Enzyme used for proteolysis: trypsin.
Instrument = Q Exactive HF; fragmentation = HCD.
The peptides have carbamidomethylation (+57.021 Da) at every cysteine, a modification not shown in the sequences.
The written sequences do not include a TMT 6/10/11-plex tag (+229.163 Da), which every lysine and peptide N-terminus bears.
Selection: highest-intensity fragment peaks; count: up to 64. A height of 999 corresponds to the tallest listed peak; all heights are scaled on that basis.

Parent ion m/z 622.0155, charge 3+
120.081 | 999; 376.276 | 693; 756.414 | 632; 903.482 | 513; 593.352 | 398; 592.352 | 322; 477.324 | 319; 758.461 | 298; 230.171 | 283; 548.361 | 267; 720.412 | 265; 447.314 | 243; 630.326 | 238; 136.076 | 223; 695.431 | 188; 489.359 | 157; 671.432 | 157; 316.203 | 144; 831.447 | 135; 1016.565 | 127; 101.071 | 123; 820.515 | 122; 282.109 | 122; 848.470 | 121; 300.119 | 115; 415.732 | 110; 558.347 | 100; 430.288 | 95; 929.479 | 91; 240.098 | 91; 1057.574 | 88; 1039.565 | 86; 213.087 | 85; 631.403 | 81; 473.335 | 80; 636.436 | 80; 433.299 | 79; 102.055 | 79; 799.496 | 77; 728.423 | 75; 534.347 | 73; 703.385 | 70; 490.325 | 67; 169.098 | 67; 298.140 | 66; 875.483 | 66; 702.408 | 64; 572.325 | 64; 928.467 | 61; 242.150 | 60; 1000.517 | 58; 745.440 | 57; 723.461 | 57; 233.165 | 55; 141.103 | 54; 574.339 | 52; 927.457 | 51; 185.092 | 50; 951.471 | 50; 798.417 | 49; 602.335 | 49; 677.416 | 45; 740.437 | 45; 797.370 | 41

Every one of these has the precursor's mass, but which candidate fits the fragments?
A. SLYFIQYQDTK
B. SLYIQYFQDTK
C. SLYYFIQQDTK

SLYYFIQQDTK (C).

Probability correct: 99%
Fragment annotation: y1+ = 376.276, y2+ = 477.324, y3+ = 592.352, y4+ = 720.412, y5+ = 848.470, b2+ = 430.288, b3+ = 593.352, b4+ = 756.414, b5+ = 903.482, b6+ = 1016.565, y3-H2O+ = 574.339, y4-NH3+ = 703.385, y5-NH3+ = 831.447, y5-H2O++ = 415.732, a4+ = 728.423, a5+ = 875.483, internal-IQ = 242.150, immonium Q = 101.071, immonium F = 120.081, immonium Y = 136.076, whole tag = 230.171
Probably mixed in: SPSEPAEFCAQLDPSFIK/4 at m/z 621.08, with y2+ = 489.359, b4+ = 630.326, y4+ = 723.461, b6+ = 798.417, y5+ = 820.515